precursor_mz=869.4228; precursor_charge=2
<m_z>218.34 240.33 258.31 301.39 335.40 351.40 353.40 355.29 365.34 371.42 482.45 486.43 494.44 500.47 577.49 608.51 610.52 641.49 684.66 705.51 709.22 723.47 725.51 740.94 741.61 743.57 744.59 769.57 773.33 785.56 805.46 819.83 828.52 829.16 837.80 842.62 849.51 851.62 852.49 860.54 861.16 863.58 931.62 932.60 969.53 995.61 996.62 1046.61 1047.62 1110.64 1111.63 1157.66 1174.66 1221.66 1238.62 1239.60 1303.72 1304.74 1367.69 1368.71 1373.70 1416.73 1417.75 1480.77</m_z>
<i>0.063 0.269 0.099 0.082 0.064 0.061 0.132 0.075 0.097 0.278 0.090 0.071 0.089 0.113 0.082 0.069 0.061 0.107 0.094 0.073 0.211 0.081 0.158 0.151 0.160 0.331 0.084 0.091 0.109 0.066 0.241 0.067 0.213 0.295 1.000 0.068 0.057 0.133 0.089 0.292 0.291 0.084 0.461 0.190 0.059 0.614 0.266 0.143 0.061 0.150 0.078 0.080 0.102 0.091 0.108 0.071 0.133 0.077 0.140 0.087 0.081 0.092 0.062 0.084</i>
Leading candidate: EKLEQDPEKFEM(ox)AK [near certain, 99%]
Mods: oxidation on M12
Precursor mass error: +1.1 ppm
Backbone bonds with an ion: 10 of 13
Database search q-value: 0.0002
Neutral mass: 1736.831 Da
Peak assignments: 218.34 -> y2 +AK | 365.34 -> y3 +M(ox) | 494.44 -> y4 +E | 641.49 -> y5 +F | 769.57 -> y6 +K | 995.61 -> y8 +PE | 1110.64 -> y9 +D | 1238.62 -> y10 +Q | 1367.69 -> y11 +E | 684.66 -> y11 2+ | 1480.77 -> y12 +L | 740.94 -> y12 2+ | 258.31 -> b2 +EK | 371.42 -> b3 +L | 500.47 -> b4 +E | 743.57 -> b6 +QD | 969.53 -> b8 +PE | 1373.70 -> b11 +KFE | 1221.66 -> y10-NH3 | 240.33 -> b2-H2O | 353.40 -> b3-H2O | 482.45 -> b4-H2O | 610.52 -> b5-H2O | 725.51 -> b6-H2O | 860.54 -> precursor-H2O 2+ | 744.59 -> b6 13C | 996.62 -> y8 13C | 1111.63 -> y9 13C | 1239.60 -> y10 13C | 1368.71 -> y11 13C

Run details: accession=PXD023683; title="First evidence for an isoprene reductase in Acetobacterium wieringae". Sample conditions: organism: enrichment culture (Acetobacterium wieringae and Comamonas sp.); material: cells; medium: H2/bicarbonate minimal medium; treatment: no isoprene; time: 10 days. The enzyme used for digestion was trypsin. Acquired on Orbitrap Fusion Lumos with HCD. Fragments were measured at unit resolution, so match them within 0.5 m/z.